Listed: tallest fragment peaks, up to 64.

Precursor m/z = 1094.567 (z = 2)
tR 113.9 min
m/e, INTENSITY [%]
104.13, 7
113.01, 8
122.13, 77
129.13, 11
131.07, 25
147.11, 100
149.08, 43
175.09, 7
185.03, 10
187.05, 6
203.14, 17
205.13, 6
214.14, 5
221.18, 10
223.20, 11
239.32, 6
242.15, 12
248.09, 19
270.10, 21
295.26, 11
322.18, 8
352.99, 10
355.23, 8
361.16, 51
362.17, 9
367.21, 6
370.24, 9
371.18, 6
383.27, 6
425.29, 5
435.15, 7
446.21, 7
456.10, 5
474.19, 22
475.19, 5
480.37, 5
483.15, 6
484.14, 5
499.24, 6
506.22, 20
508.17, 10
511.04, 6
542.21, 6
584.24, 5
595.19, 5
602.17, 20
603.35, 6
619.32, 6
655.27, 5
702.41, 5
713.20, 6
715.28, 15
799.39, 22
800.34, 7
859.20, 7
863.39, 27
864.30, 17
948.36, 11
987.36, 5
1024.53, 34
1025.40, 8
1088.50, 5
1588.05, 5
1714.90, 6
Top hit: SC(+57.02)LLQLQEQPQPFLALM(+15.99)R, probability 99%
PTMs: carbamidomethylation on C2 and oxidation on M17
Formula: C96H158N26O28S2
Bond coverage: 12 of 17
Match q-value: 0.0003
Taxon: Mus musculus
Observed mass: 2187.119 Da
Stretches of unproven order: S1-C2, Q7-Q9, P10-Q11, P12-F13
Explained peaks: 175.09 is y1 | 248.09 is b2 | 322.18 is y2 | 361.16 is b3 | 362.17 is b3 isotope | 435.15 is y3 | 446.21 is a4 | 456.10 is b4-H2O | 474.19 is b4 | 475.19 is b4 isotope | 506.22 is y4 | 584.24 is b5-H2O | 602.17 is b5 | 603.35 is b5 isotope | 619.32 is y5 | 715.28 is b6 | 863.39 is y7 | 864.30 is y7 isotope | 1088.50 is y9 | 1714.90 is y14

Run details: Sample source (organism): Mus musculus. Experimental condition: material: foetal testis; time: embryonic day 16.5; genotype: wild type; treatment: benzonase; extract: anti-HA immunoprecipitation. Proteins were proteolysed with trypsin. Spectra were acquired by HCD fragmentation; the instrument was Orbitrap Fusion Lumos. The fragment scans are low resolution (about ±0.5 m/z).